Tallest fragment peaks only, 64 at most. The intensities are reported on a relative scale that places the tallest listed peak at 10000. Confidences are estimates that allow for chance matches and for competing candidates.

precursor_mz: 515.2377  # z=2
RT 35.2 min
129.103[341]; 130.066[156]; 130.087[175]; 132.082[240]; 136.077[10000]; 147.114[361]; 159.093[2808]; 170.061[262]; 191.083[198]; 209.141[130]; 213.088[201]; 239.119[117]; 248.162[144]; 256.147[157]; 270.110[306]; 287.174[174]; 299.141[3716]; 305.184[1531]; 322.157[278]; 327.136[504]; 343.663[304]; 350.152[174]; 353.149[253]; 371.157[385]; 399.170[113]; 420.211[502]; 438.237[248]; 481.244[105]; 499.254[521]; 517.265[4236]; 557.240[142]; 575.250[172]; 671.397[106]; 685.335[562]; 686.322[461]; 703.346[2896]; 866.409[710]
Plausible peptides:
1. YYWPDGTK (very high, 99%)
PTMs: none; Precursor error: +0.5 ppm; Share of listed intensity explained: 93%; Backbone bonds with an ion: 7 of 7; Observed mass: 1028.461 Da
Annotated peaks: {"129.103": "y1-H2O", "130.087": "y1-NH3", "136.077": "imm. Y", "147.114": "y1", "159.093": "imm. W", "213.088": "internal PD", "248.162": "y2", "270.110": "internal PDG", "287.174": "y3-H2O", "299.141": "a2", "305.184": "y3", "322.157": "internal YW-CO", "327.136": "b2", "343.663": "y6-NH3++", "350.152": "internal YW", "371.157": "internal PDGT", "399.170": "internal WPD", "420.211": "y4", "499.254": "y5-H2O", "517.265": "y5", "685.335": "y6-H2O", "686.322": "y6-NH3", "703.346": "y6", "866.409": "y7"}

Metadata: The enzyme used for digestion was trypsin. Instrument: Orbitrap Exploris 480, HCD.